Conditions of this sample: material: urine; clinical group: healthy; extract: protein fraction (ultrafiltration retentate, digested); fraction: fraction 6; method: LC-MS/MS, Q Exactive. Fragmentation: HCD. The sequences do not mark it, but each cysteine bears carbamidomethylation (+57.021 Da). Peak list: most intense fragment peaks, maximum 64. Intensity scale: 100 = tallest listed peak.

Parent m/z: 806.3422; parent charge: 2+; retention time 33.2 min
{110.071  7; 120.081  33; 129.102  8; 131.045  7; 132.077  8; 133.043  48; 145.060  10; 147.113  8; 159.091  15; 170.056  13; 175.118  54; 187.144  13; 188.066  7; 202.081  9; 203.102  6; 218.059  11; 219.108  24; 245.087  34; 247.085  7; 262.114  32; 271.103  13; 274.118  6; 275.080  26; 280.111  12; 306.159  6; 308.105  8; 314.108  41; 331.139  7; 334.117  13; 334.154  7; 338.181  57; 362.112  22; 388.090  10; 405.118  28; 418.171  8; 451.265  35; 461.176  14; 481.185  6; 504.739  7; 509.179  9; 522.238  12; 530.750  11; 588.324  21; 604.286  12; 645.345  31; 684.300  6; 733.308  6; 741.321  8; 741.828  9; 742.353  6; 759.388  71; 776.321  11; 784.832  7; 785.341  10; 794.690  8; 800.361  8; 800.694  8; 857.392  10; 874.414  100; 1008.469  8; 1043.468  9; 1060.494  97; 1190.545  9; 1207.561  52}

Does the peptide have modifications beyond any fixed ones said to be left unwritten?
The answer is yes: carbamylation on the N-terminus.

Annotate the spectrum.
- 175.118: y1
- 338.181: y2
- 451.265: y3
- 588.324: y4
- 645.345: y5
- 759.388: y6
- 874.414: y7
- 1060.494: y8
- 530.750: y8^2
- 1207.561: y9
- 604.286: y9^2
- 684.300: y10^2
- 741.321: y12^2
- 131.045: b1
- 188.066: b2
- 245.087: b3
- 405.118: b4
- 857.392: y7-17
- 1043.468: y8-17
- 522.238: y8-17^2
- 1190.545: y9-17
- 170.056: b2-18
- 218.059: int GC
- 275.080: int GGC
- 280.111: int CF-28
- 306.159: int FW-28
- 308.105: int CF
- 334.154: int FW
- 110.071: Imm-H
- 120.081: Imm-F
- 133.043: Imm-C(cam)
- 159.091: Imm-W
- 741.828: y12^2+i

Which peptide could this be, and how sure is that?
[+43.0058]-SGGCFWDNGHLYR
Confidence: almost certain, 99%

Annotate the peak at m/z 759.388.
m/z 759.388 is y6: the last 6 residues (NGHLYR), charge 1+.

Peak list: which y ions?
y1, y2, y3, y4, y5, y6, y7, y8, y9, y10 and y12.